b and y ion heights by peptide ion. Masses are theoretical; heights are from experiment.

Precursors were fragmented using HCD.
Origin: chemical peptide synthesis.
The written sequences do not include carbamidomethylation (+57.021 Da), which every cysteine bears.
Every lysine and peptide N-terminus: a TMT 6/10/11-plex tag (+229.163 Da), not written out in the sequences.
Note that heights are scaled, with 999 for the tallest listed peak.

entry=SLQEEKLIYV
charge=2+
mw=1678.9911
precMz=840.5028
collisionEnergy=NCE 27
#m/z, 相対強度, 帰属
281.150, 10, y2
317.202, 40, b1
430.286, 40, b2
558.345, 30, b3
587.348, 90, b6(2+)
643.890, 290, b7(2+)
687.387, 50, b4
700.432, 999, b8(2+)
781.963, 529, b9(2+)
816.430, 30, b5
864.576, 30, y5
993.618, 40, y6
1122.661, 20, y7
1250.719, 20, y8
1363.803, 20, y9

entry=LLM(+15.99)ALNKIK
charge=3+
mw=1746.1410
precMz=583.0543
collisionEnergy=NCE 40
#m/z, 相対強度, 帰属
343.254, 999, b1
376.276, 780, y1
423.812, 123, y3(2+)
456.338, 520, b2
480.834, 233, y4(2+)
489.360, 424, y2
537.376, 233, y5(2+)
572.895, 397, y6(2+)
603.374, 82, b3
646.412, 55, y7(2+)
674.411, 68, b4
686.444, 68, b8(2+)
702.954, 55, y8(2+)
787.495, 82, b5
846.618, 96, y3
960.661, 192, y4
1073.745, 178, y5
1144.782, 110, y6

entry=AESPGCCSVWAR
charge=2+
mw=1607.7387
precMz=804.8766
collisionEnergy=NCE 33
#m/z, 相対強度, 帰属
175.119, 519, y1
246.156, 110, y2
301.207, 519, b1
430.250, 999, b2
432.235, 140, y3
517.282, 849, b3
531.304, 80, y4
546.739, 60, y9(2+)
618.336, 90, y5
671.356, 100, b5
778.366, 100, y6
831.387, 150, b6
938.397, 40, y7
991.417, 70, b7
995.419, 100, y8
1078.449, 180, b8
1092.471, 659, y9
1177.518, 360, b9
1179.503, 529, y10
1308.546, 240, y11
1363.597, 80, b10
1434.634, 140, b11

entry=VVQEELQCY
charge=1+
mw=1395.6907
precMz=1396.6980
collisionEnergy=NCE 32
#m/z, 相対強度, 帰属
182.081, 20, y1
329.239, 619, b1
342.112, 70, y2
428.307, 519, b2
470.170, 20, y3
556.366, 410, b3
583.254, 10, y4
685.408, 509, b4
814.451, 999, b5
927.535, 400, b6
1055.593, 230, b7
1215.624, 30, b8

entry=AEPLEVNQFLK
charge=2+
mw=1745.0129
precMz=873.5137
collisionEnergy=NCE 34
#m/z, 相対強度, 帰属
301.207, 310, b1
376.276, 460, y1
430.250, 999, b2
489.360, 240, y2
527.303, 60, b3
636.428, 230, y3
640.387, 130, b4
658.892, 70, y9(2+)
723.414, 10, y10(2+)
764.487, 110, y4
769.429, 350, b5
868.498, 150, b6
878.530, 250, y5
977.598, 160, y6
982.541, 80, b7
1106.641, 80, y7
1110.599, 90, b8
1219.725, 10, y8
1257.668, 70, b9
1316.778, 260, y9
1370.752, 50, b10
1445.820, 20, y10

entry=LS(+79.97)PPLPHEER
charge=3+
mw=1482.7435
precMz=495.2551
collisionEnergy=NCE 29
#m/z, 相対強度, 帰属
175.119, 70, y1
285.635, 110, y4(2+)
304.162, 120, y2
334.162, 869, y5(2+)
343.254, 30, b1
433.204, 120, y3
439.230, 60, y7(2+)
487.756, 659, y8(2+)
510.253, 220, b2
526.281, 30, b7(2+)
570.263, 170, y4
571.255, 40, y9(2+)
590.802, 20, b8(2+)
607.305, 120, b3
655.323, 10, b9(2+)
667.316, 999, y5
704.358, 10, b4
780.400, 40, y6
817.442, 110, b5
877.453, 40, y7

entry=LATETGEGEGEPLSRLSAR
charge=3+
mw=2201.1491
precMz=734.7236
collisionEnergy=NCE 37
#m/z, 相対強度, 帰属
175.119, 679, y1
246.156, 80, y2
301.690, 40, y5(2+)
333.188, 170, y3
343.254, 599, b1
345.206, 40, y6(2+)
401.748, 30, y7(2+)
414.291, 490, b2
446.272, 250, y4
450.275, 999, y8(2+)
514.796, 30, y9(2+)
515.339, 340, b3
543.307, 380, y10(2+)
602.373, 30, y5
607.828, 30, y11(2+)
636.339, 300, y12(2+)
644.382, 619, b4
689.405, 40, y6
700.860, 30, y13(2+)
729.371, 110, y14(2+)
745.429, 310, b5
779.895, 200, y15(2+)
802.451, 410, b6
844.416, 60, y16(2+)
878.949, 30, b15(2+)
894.940, 130, y17(2+)
899.542, 160, y8
930.458, 250, y18(2+)
931.493, 340, b7
979.007, 40, b17(2+)
988.515, 260, b8
1014.526, 110, b18(2+)
1085.606, 70, y10
1117.557, 160, b9
1174.579, 130, b10
1271.670, 50, y12
1303.621, 140, b11
1457.734, 20, y14
1558.782, 20, y15

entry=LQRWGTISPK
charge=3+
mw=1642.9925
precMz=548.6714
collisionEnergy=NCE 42
#m/z, 相対強度, 帰属
237.168, 220, y2(2+)
280.684, 30, y3(2+)
314.211, 200, b3(2+)
343.254, 240, b1
376.276, 779, y1
387.750, 40, y5(2+)
407.250, 20, b4(2+)
435.761, 20, b5(2+)
471.313, 190, b2
473.328, 999, y2
486.285, 80, b6(2+)
542.827, 50, b7(2+)
560.361, 450, y3
587.351, 60, y8(2+)
627.414, 40, b3
651.380, 30, y9(2+)
673.445, 100, y4
774.492, 30, y5
831.514, 60, y6
971.562, 50, b6
1017.593, 40, y7
1084.646, 20, b7
1171.678, 30, b8

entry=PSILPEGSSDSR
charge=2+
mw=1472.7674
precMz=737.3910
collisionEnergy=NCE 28
#m/z, 相対強度, 帰属
175.119, 70, y1
262.151, 999, y2
414.255, 80, b2
527.339, 170, b3
608.263, 110, y6
640.423, 350, b4
834.359, 170, y8
866.518, 80, b6
923.540, 10, b7
947.443, 60, y9
1010.572, 10, b8
1060.527, 20, y10
1147.559, 20, y11
1212.631, 210, b10
1299.663, 20, b11

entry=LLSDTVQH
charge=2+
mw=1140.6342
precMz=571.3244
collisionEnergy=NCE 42
#m/z, 相対強度, 帰属
156.077, 979, y1
284.135, 30, y2
343.254, 370, b1
456.338, 250, b2
543.370, 110, b3
658.397, 999, b4
759.445, 599, b5
858.513, 140, b6
986.572, 50, b7

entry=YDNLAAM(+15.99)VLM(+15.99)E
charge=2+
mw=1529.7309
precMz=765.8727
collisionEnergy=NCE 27
#m/z, 相対強度, 帰属
295.096, 835, y2
408.180, 370, y3
507.248, 96, y4
508.260, 68, b2
622.303, 55, b3
654.284, 55, y5
725.321, 55, y6
735.387, 246, b4
806.425, 507, b5
877.462, 725, b6
1023.485, 27, y9
1024.497, 999, b7
1123.566, 917, b8
1236.650, 794, b9